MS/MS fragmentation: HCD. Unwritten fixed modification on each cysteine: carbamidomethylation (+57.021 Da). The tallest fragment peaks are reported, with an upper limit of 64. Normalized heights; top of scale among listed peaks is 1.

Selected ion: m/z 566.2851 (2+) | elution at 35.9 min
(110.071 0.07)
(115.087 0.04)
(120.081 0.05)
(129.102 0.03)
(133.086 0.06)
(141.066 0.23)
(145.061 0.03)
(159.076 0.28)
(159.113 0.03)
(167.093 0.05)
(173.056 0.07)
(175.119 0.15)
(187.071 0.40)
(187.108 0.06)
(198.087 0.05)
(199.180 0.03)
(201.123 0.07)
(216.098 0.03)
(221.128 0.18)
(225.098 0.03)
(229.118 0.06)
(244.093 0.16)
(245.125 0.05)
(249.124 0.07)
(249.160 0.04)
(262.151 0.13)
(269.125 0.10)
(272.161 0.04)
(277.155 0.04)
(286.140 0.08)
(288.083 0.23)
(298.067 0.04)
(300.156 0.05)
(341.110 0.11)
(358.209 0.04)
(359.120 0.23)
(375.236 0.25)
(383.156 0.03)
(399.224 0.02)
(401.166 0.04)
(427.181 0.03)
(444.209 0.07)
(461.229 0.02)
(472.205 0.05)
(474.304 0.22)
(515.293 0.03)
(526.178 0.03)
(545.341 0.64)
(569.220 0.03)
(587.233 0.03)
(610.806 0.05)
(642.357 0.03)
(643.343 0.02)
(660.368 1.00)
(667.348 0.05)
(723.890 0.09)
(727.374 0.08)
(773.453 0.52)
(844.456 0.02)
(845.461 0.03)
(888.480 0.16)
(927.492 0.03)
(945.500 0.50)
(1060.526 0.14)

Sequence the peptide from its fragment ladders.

The precursor appears at m/z 566.2851 with charge 2+; its neutral mass is 1130.556 Da.

y series read C-terminus first; origin at water plus a proton (19.018):
y1 175.119: +156.101 = R
y2 262.151: +87.032 = S
y3 375.236: +113.085 = L/I
y4 474.304: +99.068 = V
y5 545.341: +71.037 = A
y6 660.368: +115.027 = D
y7 773.453: +113.085 = L/I
y8 888.480: +115.027 = D
y9 945.500: +57.020 = G
y10 1060.526: +115.026 = D
Difference between MH+ and the last y ion: 71.04 = A

Reading from the N-terminal end, the b series starts at a proton (1.007):
b ion 187.071: +186.064 = perhaps W, or A + D, or E + G (order unknown)
b ion 244.093: +57.022 = G
b ion 359.120: +115.027 = D
b ion 472.205: +113.085 = L/I
b ion 587.233: +115.028 = D

The matched sequence, ADGDLDAVLSR, has a theoretical mass of 1130.557 Da. Note that the steps do not separate L from I.

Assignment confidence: 99%
Assignments:
y6 660.368
y5 545.341
y7 773.453
y9 945.500
b2 187.071
a2 159.076
y3 375.236
internal DGD 288.083
b4 359.120
y4 474.304
b3 244.093
y8 888.480
y1 175.119
y10 1060.526
y2 262.151
b4-H2O 341.110
internal GDL 286.140
internal DG 173.056
internal LS 201.123
a5 444.209
internal DL 229.118
internal LDA 300.156
y2-NH3 245.125
b5 472.205
y3-NH3 358.209
internal DGDL 401.166
a3 216.098
y6-H2O 642.357
b6-H2O 569.220
internal DG-CO 145.061
y9-H2O 927.492
b6 587.233
internal LDAV 399.224
y6-NH3 643.343